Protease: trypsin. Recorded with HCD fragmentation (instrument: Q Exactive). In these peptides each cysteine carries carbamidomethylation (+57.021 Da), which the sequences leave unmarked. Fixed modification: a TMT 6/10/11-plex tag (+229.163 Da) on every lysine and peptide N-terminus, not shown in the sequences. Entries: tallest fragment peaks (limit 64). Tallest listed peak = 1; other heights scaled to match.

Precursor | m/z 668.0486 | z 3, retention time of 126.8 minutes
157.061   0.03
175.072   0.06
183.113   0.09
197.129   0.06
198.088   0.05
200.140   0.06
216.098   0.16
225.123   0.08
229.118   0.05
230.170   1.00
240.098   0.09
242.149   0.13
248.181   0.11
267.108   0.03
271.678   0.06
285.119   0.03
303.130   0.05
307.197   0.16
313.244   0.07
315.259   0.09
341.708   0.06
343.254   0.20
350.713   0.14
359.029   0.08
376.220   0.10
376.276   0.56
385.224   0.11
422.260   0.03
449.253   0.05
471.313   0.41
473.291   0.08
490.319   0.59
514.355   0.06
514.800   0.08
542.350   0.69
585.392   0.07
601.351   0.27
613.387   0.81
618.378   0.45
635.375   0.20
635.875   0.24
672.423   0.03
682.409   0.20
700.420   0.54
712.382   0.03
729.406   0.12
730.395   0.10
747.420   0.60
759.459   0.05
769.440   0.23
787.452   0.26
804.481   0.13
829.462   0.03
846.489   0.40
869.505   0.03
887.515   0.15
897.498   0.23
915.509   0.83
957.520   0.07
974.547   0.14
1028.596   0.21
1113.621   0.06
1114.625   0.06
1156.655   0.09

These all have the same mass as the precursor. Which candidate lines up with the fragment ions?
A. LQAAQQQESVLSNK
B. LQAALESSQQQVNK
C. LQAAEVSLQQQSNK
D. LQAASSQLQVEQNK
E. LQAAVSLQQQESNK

The answer is LQAASSQLQVEQNK, option D.

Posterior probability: 0.99
Ion assignments: int(SS-18) 157.061, int(SS) 175.072, int(SQ-18) 198.088, int(SQ) 216.098, int(VE) 229.118, intact tag 230.170, int(QL) 242.149, int(SSQ-18) 285.119, int(SSQ) 303.130, a1 315.259, b1 343.254, y1 376.276, b2 471.313, y2-17 473.291, y2 490.319, a3 514.355, b3 542.350, a4 585.392, y3-17 601.351, b4 613.387, y3 618.378, a5 672.423, b5-18 682.409, b5 700.420, y4-18 729.406, y4-17 730.395, y4 747.420, a6 759.459, b6-18 769.440, b6 787.452, y5-17 829.462, y5 846.489, a7 887.515, b7-18 897.498, b7 915.509, y6-17 957.520, y6 974.547, b8 1028.596, b9 1156.655